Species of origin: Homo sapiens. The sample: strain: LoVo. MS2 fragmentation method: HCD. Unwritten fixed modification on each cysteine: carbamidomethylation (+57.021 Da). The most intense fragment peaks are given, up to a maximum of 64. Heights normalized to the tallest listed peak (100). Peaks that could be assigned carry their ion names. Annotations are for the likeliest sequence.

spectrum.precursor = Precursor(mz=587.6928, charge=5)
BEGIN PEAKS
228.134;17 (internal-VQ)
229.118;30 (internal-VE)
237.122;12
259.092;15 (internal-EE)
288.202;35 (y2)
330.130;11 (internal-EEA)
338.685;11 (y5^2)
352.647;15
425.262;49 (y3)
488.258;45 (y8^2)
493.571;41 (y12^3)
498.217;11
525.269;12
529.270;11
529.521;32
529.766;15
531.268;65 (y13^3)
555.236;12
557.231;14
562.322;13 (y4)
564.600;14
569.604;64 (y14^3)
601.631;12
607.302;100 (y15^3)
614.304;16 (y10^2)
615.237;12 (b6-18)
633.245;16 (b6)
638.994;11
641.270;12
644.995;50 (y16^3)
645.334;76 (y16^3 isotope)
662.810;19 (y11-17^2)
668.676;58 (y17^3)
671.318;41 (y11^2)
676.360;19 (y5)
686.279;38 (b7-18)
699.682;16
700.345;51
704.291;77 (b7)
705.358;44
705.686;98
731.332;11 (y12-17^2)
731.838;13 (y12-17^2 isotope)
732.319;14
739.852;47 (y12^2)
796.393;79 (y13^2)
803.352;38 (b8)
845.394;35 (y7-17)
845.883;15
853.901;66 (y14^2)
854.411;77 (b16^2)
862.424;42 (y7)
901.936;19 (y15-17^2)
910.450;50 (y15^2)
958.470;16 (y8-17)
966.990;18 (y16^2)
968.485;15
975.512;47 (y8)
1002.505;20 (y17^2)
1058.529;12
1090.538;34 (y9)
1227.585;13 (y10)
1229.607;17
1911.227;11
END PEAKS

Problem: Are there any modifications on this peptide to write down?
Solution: No.

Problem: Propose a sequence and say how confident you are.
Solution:
1. MGSVEEAVQALIDLHNHDLGENHHLR (near certain, 99%)

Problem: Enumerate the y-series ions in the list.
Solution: y2, y3, y4, y5, y7, y8, y9, y10, y11, y12, y13, y14, y15, y16 and y17.

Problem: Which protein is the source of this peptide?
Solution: Polypyrimidine tract-binding protein 1 (PTBP1, P26599), residues 524 to 549.